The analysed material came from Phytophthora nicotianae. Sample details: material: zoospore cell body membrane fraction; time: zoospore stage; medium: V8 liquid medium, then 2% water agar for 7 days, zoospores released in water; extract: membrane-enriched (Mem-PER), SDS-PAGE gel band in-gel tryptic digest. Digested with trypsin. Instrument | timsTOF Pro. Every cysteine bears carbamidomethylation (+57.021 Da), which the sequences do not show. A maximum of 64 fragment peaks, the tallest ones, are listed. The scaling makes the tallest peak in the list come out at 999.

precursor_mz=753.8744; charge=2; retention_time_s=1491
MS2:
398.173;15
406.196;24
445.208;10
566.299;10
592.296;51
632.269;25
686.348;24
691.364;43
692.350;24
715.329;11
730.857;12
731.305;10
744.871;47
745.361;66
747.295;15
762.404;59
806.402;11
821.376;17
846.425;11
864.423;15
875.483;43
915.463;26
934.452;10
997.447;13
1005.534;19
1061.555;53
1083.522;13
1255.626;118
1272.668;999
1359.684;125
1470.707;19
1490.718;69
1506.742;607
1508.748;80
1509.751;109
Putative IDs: {"FSPNGELAVSVGSDK": 0.99}
Chemical formula: C65H103N17O24; Theoretical neutral mass: 1505.7362 Da; Precursor mass error: -1.3 ppm; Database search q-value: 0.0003; Measured neutral mass: 1505.734 Da
Matched peaks:
| m/z | ion |
|---|---|
| 1272.668 | y13+ |
| 1359.684 | y14+ |
| 1255.626 | y13-NH3+ |
| 745.361 | b7+ |
| 762.404 | y8+ |
| 1061.555 | y11+ |
| 592.296 | y6+ |
| 744.871 | precursor-H2O++ |
| 875.483 | y9+ |
| 691.364 | y7+ |
| 915.463 | b9+ |
| 632.269 | b6+ |
| 406.196 | y4+ |